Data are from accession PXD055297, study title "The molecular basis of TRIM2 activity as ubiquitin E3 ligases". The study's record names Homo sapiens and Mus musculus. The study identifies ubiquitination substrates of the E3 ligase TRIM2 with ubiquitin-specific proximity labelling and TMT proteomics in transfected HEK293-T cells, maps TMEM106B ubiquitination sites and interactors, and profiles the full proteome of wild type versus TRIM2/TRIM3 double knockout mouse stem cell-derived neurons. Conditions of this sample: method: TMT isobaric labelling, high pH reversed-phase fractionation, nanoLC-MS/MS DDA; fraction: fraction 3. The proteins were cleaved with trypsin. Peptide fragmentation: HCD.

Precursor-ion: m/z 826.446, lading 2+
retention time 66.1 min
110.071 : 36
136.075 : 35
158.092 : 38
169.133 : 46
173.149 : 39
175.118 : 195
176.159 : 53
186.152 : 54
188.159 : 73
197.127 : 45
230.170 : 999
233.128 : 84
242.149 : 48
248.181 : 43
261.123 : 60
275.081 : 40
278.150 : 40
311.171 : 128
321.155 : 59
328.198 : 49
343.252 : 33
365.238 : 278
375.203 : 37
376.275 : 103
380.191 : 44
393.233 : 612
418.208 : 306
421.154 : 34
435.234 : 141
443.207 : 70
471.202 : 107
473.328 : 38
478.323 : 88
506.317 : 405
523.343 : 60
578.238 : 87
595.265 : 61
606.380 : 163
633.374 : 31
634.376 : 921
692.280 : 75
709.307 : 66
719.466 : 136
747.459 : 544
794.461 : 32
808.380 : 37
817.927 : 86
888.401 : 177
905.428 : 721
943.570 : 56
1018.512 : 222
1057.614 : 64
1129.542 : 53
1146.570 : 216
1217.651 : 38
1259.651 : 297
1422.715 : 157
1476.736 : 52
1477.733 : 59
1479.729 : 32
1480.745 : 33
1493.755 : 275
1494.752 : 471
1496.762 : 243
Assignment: (tmt)-YLQIPVNC(cam)PYR, very high
PTMs: a TMT 6/10/11-plex tag on the N-terminus and carbamidomethylation on C8
Cleavages seen: 9 of 10
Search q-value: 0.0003
Specificity: one end was not made by the enzyme
Explained peaks: 175.118 y1+, 435.234 y3+, 595.265 y4+, 709.307 y5+, 808.380 y6+, 905.428 y7+, 1018.512 y8+, 1146.570 y9+, 1259.651 y10+, 393.233 b1+, 506.317 b2+, 634.376 b3+, 747.459 b4+, 943.570 b6+, 1057.614 b7+, 1217.651 b8+, 158.092 y1-NH3+, 321.155 y2-NH3+, 418.208 y3-NH3+, 578.238 y4-NH3+, 692.280 y5-NH3+, 888.401 y7-NH3+, 1129.542 y9-NH3+, 365.238 a1+, 478.323 a2+, 606.380 a3+, 719.466 a4+, 817.927 prec-NH3++, 169.133 int PV-CO, 197.127 int PV, 233.128 int PY-CO, 242.149 int LQ, 261.123 int PY, 275.081 int NC(cam), 311.171 int PVN, 421.154 int C(cam)PY, 471.202 int PVNC(cam), 136.075 immonium Y, 230.170 whole tag